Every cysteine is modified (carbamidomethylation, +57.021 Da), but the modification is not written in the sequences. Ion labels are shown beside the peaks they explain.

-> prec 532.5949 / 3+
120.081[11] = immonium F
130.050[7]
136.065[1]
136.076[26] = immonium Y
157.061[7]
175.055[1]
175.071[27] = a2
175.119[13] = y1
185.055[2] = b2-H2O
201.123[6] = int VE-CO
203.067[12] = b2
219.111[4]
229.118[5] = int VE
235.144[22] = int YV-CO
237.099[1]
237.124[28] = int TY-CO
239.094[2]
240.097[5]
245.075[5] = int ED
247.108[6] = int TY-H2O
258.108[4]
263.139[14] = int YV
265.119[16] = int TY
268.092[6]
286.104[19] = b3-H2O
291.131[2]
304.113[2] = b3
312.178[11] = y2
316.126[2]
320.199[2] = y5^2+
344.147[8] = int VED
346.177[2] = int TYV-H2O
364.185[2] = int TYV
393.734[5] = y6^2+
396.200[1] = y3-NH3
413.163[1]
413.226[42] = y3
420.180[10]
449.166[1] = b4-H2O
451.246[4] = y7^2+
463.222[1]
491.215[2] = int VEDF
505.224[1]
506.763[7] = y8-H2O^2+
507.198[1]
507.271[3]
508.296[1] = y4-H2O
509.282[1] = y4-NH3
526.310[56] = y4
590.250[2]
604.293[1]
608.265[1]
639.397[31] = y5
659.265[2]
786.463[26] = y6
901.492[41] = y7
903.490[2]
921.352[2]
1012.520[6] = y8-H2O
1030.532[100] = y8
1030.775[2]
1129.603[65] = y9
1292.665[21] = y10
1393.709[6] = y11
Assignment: DSTYVEDFLLTHR (confidence 0.99)
Mods: none
Calculated monoisotopic mass: 1594.7627 Da
Matched intensity: 90%
Bonds covered: 11 of 12
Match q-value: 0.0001
Neutral mass: 1594.763 Da

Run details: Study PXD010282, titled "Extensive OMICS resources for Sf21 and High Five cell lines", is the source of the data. The study's record names Spodoptera frugiperda and Trichoplusia ni. Sample conditions: strain: High Five; material: cells; extract: tryptic peptides, high pH reversed-phase prefractionated; method: MaxQuant Andromeda peak list, HCD FTMS. Proteins were digested with trypsin. Fragment m/z values are singly charged equivalents where a charge could be assigned, and as recorded otherwise.